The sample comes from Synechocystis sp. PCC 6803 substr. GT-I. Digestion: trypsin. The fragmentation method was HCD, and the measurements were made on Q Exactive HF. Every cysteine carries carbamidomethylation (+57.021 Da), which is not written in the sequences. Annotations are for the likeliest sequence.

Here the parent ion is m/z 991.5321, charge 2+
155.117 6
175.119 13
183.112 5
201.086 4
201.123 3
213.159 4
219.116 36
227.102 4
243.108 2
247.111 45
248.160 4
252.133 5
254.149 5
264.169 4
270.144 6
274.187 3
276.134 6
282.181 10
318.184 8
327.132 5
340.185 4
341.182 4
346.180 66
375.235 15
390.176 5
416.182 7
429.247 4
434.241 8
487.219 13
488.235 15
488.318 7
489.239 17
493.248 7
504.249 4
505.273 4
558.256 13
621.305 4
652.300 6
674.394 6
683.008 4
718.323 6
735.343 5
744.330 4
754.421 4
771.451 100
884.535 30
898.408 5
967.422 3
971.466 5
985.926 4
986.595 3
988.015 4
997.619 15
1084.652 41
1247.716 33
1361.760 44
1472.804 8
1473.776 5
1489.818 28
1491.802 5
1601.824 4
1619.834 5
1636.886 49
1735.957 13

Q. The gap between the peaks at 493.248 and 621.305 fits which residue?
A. Peak-to-peak difference 128.057; matches glutamine (Q), residue mass 128.059.

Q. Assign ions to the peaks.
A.
ion	m/z
y6+	771.451
b3+	346.180
y13+	1636.886
b2+	247.111
y11+	1361.760
y9+	1084.652
a2+	219.116
y10+	1247.716
y7+	884.535
y12+	1489.818
y3+	375.235
y8+	997.619
y1+	175.119
y14+	1735.957
b3-CH4SO+	282.181
a3+	318.184
b4+	493.248
y4+	488.318
internal FQ	276.134
b6-NH3+	718.323
y5+	674.394
b7+	898.408
b6+	735.343
b2-CH4SO+	183.112
internal FQN	390.176
b5+	621.305
y6-NH3+	754.421
b4-CH4SO+	429.247
internal SL	201.123
y2+	274.187
internal QN	243.108

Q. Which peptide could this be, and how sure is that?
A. M[Oxidation]VVFQNYSLLPWLTVR (confidence 99%)

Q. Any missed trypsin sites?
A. Zero missed sites.

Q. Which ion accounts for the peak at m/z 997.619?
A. The ion y8+ accounts for m/z 997.619: the last 8 residues (LLPWLTVR), charge 1+.

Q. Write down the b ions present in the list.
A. b2, b3, b4, b5, b6 and b7.